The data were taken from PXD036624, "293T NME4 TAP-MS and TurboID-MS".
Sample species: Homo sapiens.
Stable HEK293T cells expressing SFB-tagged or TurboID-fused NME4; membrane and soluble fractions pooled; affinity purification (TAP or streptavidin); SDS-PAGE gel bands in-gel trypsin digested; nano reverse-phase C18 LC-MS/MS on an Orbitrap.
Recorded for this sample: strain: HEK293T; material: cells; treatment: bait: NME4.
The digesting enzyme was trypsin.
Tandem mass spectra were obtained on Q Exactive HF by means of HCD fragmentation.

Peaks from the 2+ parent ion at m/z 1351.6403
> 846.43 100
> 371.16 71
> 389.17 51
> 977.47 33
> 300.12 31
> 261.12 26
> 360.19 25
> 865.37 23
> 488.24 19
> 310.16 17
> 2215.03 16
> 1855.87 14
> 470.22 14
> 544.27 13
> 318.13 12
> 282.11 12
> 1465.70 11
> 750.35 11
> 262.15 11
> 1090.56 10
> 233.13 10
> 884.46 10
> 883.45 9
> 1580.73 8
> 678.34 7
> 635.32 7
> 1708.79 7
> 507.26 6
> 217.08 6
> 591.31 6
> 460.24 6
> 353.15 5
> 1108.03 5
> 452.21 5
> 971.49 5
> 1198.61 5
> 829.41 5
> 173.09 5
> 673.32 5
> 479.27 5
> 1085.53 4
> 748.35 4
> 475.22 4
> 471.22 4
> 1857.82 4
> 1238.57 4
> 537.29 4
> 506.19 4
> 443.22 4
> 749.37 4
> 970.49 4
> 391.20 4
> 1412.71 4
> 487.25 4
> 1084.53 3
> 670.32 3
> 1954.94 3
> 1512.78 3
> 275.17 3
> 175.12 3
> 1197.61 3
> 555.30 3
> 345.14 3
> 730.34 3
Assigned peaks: 173.09 [int. TA], 175.12 [y1], 217.08 [b2], 233.13 [int. PY-CO], 261.12 [int. PY], 262.15 [y2], 300.12 [b3-H2O], 318.13 [b3], 360.19 [int. VPY], 371.16 [b4-H2O], 389.17 [b4], 391.20 [y3], 460.24 [a5], 470.22 [b5-H2O], 487.25 [y4-NH3], 488.24 [b5], 506.19 [int. FQDD], 507.26 [int. PYVF], 591.31 [y5], 635.32 [int. PYVFQ], 678.34 [y6], 730.34 [b7-H2O], 748.35 [b7], 749.37 [y7], 750.35 [int. PYVFQD], 829.41 [b8-H2O], 846.43 [y8], 977.47 [y9], 1090.56 [y10], 1108.03 [y19²⁺], 1465.70 [y13], 1580.73 [y14], 1708.79 [y15], 1855.87 [y16], 1954.94 [y17], 2215.03 [y19]
Proposed peptide: DTTAVPYVFQDDPYLMPASSLESR
Reliability: 0.99
Runners-up: none in contention
Modified residues: none | Calculated mass: 2701.2581 Da | Precursor error: +2.9 ppm | Explained intensity: 76% | Bonds covered: 18 of 23 | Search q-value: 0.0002 | Residues the ladder does not order: D1-T2, P6-Y7, D12-Y14, S20-L21